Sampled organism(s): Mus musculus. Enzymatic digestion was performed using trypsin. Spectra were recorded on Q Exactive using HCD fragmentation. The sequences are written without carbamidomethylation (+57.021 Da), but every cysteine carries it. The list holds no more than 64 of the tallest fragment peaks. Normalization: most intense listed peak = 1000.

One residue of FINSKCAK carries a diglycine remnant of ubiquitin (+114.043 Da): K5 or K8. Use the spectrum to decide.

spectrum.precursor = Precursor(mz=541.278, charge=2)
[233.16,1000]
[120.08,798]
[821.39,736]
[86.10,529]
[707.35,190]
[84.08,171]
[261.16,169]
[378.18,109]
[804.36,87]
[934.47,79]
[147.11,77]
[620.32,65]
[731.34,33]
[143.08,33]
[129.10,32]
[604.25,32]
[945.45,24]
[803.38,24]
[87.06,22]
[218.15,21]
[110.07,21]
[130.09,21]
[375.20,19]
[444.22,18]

The site turns out to be K5: FINSK(+114.04)CAK. It is K5, and not K8, that fits y1 at 147.11, y2 at 218.15 and y3 at 378.18.

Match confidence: very high, 99%
Peak identities: y1 (147.11), y2 (218.15), y3 (378.18), y4 (620.32), y5 (707.35), y6 (821.39), y7 (934.47), b2 (261.16), b3 (375.20), y1-H2O (129.10), y1-NH3 (130.09), y6-H2O (803.38), y6-NH3 (804.36), b4-H2O (444.22), a2 (233.16), int. NSK(+114.04)C (604.25), Imm-K-NH3 (84.08), Imm-L/I (86.10), Imm-N (87.06), Imm-F (120.08)